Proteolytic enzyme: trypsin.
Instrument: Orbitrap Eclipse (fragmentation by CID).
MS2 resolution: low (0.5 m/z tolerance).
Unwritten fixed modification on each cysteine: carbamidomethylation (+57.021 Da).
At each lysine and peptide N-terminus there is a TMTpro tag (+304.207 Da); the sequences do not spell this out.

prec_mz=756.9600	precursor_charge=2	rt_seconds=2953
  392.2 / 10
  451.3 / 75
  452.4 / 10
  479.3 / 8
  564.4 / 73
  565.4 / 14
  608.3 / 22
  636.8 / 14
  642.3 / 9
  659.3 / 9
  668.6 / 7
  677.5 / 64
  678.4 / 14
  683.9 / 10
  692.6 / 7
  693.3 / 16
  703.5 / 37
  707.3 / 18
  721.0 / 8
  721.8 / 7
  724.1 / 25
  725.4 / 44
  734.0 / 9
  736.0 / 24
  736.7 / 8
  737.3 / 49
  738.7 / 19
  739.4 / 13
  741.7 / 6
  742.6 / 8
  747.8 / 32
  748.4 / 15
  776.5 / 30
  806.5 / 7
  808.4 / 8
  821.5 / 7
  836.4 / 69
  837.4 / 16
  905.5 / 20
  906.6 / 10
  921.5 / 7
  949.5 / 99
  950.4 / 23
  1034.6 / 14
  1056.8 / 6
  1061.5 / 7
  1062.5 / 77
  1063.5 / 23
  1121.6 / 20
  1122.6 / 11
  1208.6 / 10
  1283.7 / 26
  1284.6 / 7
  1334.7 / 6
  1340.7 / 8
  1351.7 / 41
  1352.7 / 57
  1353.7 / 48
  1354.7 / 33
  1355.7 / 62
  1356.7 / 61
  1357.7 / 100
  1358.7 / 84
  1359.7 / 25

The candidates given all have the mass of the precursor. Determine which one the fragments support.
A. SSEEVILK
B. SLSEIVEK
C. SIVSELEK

A; SSEEVILK. Compare the matched b and y ions: 14 for A, 6 for B and 5 for C.

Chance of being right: 99%
Peak identities:
m/z 392.2: b1
m/z 451.3: y1
m/z 452.4: y1 iso1
m/z 479.3: b2
m/z 564.4: y2
m/z 565.4: y2 iso1
m/z 608.3: b3
m/z 677.5: y3
m/z 678.4: y3 iso1
m/z 737.3: b4
m/z 747.8: p-H2O++
m/z 776.5: y4
m/z 808.4: a5
m/z 836.4: b5
m/z 837.4: b5 iso1
m/z 905.5: y5
m/z 906.6: y5 iso1
m/z 921.5: a6
m/z 949.5: b6
m/z 950.4: b6 iso1
m/z 1034.6: y6
m/z 1062.5: b7
m/z 1063.5: b7 iso1
m/z 1121.6: y7
m/z 1122.6: y7 iso1